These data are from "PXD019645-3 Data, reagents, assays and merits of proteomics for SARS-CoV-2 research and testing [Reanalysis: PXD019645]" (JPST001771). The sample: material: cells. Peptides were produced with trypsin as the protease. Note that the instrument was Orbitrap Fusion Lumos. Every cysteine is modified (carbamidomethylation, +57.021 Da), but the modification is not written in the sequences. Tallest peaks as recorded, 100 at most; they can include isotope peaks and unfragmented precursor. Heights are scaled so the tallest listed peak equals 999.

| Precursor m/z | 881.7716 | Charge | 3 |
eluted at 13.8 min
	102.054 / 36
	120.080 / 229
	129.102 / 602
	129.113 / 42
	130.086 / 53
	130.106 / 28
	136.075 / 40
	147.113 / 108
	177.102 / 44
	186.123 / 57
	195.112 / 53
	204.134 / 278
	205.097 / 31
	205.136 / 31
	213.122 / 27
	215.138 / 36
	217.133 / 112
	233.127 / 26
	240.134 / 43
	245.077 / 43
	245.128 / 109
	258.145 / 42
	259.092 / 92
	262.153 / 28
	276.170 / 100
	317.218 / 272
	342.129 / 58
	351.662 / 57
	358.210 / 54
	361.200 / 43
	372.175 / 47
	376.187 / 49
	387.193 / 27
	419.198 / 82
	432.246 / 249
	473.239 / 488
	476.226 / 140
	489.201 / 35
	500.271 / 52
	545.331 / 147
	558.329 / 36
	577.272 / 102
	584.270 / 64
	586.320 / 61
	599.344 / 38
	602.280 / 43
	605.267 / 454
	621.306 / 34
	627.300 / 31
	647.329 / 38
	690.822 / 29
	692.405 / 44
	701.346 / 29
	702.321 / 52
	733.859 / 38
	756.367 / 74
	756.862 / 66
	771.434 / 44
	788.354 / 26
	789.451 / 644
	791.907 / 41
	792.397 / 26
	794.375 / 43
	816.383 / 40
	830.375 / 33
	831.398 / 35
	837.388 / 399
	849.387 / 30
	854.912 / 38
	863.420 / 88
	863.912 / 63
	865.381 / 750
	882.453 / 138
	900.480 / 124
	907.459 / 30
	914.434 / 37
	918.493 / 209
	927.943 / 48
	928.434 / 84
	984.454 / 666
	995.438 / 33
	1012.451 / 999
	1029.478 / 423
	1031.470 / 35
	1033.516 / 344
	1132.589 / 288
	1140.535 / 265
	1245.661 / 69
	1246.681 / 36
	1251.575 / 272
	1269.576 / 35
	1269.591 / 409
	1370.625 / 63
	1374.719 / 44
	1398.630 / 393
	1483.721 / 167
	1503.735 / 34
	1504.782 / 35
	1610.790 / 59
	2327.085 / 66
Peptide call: GFRDEPYFKEELVDEPFLDLGK [99%]
Modifications: none
Elemental formula: C123H179N27O38
Calculated monoisotopic mass: 2642.2904 Da
Bonds covered: 20 of 21
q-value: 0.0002
Assignments: 1012.451 is b8, 865.381 is b7, 984.454 is a8, 789.451 is y7, 129.102 is y1-H2O, 473.239 is internal PFLD, 605.267 is b5, 1269.591 is b10, 837.388 is a7, 1398.630 is b11, 1033.516 is y9, 1132.589 is y10, 204.134 is y2, 1251.575 is b10-H2O, 317.218 is y3, 1140.535 is b9, 432.246 is y4, 120.080 is imm F, 918.493 is y8, 545.331 is y5, 476.226 is b4, 900.480 is y8-H2O, 217.133 is internal PF-CO, 245.128 is internal PF, 147.113 is y1, 577.272 is a5, 276.170 is internal FK, 259.092 is internal EE, 863.420 is b14²⁺, 756.367 is b12²⁺, 1245.661 is y11, 756.862 is b12²⁺ M+1, 2327.085 is b19, 586.320 is internal PFLDL, 1610.790 is b13, 342.129 is internal DEP, 351.662 is b6²⁺, 186.123 is y2-H2O, 358.210 is internal PFL, 130.086 is y1-NH3, 500.271 is internal KEEL, 702.321 is b6, 376.187 is internal FLD, 927.943 is b15²⁺, 372.175 is internal EEL, 1374.719 is y12, 771.434 is y7-H2O, 692.405 is y6, 177.102 is a2, 794.375 is internal PYFKEE, 245.077 is internal DE, 361.200 is b3, 240.134 is internal KE-H2O, 258.145 is internal KE, 129.113 is imm R, 136.075 is imm Y, 102.054 is imm E, 489.201 is internal DEPF, 995.438 is b8-NH3, 205.136 is y2 M+1, 205.097 is b2, 690.822 is b11-H2O²⁺, 130.106 is y1-H2O M+1